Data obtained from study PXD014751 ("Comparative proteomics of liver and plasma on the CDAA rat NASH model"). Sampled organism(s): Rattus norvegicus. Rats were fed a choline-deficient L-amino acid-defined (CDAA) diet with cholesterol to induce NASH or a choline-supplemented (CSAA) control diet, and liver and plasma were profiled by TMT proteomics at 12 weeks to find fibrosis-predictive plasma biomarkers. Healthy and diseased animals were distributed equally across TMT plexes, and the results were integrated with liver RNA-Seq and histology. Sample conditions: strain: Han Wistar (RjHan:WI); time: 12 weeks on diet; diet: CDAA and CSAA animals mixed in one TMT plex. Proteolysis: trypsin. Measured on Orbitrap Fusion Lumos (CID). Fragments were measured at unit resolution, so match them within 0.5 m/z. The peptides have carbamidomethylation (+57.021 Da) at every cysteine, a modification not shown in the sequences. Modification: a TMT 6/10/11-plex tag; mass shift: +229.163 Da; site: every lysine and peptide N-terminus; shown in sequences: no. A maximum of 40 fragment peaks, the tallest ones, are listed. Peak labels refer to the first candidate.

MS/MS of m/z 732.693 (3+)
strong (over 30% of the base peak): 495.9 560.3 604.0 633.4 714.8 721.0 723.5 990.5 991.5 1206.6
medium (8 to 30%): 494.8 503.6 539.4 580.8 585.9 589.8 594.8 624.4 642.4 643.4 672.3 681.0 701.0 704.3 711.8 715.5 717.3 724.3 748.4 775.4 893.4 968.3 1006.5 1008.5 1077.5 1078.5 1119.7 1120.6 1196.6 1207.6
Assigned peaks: 494.8: b10-18^2; 495.9: y9^2; 539.4: y10^2; 560.3: b11^2; 594.8: b12-18^2; 604.0: b12^2; 624.4: y12^2; 633.4: b5; 643.4: b13-18^2; 681.0: b14^2; 704.3: b6; 711.8: y14^2; 723.5: y6; 775.4: b7; 893.4: y8; 968.3: b19^2; 990.5: y9; 991.5: y9+i; 1006.5: b10; 1077.5: y10; 1078.5: y10+i; 1119.7: b11; 1120.6: b11+i; 1206.6: b12; 1207.6: b12+i
Suggested sequence: SDGSGAASSGLSPGLGFQESR, probability 0.90
Elemental formula: C88[13C]4H147N26[15N]O35 | Calculated mass: 2195.0657 Da | Share of listed intensity explained: 73% | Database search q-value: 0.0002 | Source protein: Transferrin receptor protein 2 (Tfr2, B2GUY2) | Species: Rattus norvegicus | Measured neutral mass: 2195.057 Da